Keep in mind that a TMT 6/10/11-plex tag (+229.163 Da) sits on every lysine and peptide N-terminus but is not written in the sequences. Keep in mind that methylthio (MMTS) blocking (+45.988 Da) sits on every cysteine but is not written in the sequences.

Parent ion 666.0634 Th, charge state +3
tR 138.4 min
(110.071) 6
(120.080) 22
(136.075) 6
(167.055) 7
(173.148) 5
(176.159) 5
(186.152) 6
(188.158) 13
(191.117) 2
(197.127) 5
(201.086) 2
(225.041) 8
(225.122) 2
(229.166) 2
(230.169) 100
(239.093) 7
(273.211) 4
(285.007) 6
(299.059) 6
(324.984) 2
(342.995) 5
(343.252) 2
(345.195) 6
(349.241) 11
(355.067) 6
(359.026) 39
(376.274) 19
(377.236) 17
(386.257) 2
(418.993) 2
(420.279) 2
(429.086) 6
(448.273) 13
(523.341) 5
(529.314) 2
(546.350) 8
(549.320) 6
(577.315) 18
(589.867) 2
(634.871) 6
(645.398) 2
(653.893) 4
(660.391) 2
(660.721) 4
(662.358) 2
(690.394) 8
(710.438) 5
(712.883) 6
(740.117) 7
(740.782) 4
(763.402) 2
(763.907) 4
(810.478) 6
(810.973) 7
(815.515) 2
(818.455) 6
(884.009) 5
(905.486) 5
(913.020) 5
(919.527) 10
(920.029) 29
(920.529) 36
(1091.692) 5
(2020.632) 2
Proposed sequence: FAELQSPNKFK (confidence 99%)
Modifications: only the fixed ones | Monoisotopic mass: 1995.1762 Da | Precursor mass error: -3.9 ppm | Share of listed intensity explained: 49%
Assignments:
(110.071) 6 <unknown>
(120.080) 22 <imm. F>
(136.075) 6 <unknown>
(167.055) 7 <unknown>
(173.148) 5 <unknown>
(176.159) 5 <unknown>
(186.152) 6 <unknown>
(188.158) 13 <unknown>
(191.117) 2 <unknown>
(197.127) 5 <unknown>
(201.086) 2 <unknown>
(225.041) 8 <unknown>
(225.122) 2 <unknown>
(229.166) 2 <unknown>
(230.169) 100 <cleaved tag>
(239.093) 7 <unknown>
(273.211) 4 <unknown>
(285.007) 6 <unknown>
(299.059) 6 <unknown>
(324.984) 2 <unknown>
(342.995) 5 <unknown>
(343.252) 2 <unknown>
(345.195) 6 <unknown>
(349.241) 11 <a1>
(355.067) 6 <unknown>
(359.026) 39 <unknown>
(376.274) 19 <y1>
(377.236) 17 <b1>
(386.257) 2 <unknown>
(418.993) 2 <unknown>
(420.279) 2 <a2>
(429.086) 6 <unknown>
(448.273) 13 <b2>
(523.341) 5 <y2>
(529.314) 2 <unknown>
(546.350) 8 <y5²⁺>
(549.320) 6 <a3>
(577.315) 18 <b3>
(589.867) 2 <y6²⁺>
(634.871) 6 <unknown>
(645.398) 2 <unknown>
(653.893) 4 <y7²⁺>
(660.391) 2 <p-NH3³⁺>
(660.721) 4 <p-NH3³⁺ 13C>
(662.358) 2 <unknown>
(690.394) 8 <b4>
(710.438) 5 <y8²⁺>
(712.883) 6 <unknown>
(740.117) 7 <unknown>
(740.782) 4 <unknown>
(763.402) 2 <unknown>
(763.907) 4 <unknown>
(810.478) 6 <y10²⁺>
(810.973) 7 <y10²⁺ 13C>
(815.515) 2 <unknown>
(818.455) 6 <b5>
(884.009) 5 <unknown>
(905.486) 5 <b6>
(913.020) 5 <unknown>
(919.527) 10 <unknown>
(920.029) 29 <unknown>
(920.529) 36 <unknown>
(1091.692) 5 <y5>
(2020.632) 2 <unknown>

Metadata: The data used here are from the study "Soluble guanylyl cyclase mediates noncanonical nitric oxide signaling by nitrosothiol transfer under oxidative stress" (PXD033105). Organisms in this study: Mus musculus and Rattus norvegicus. Digestion: trypsin. The spectra were recorded on Q Exactive HF.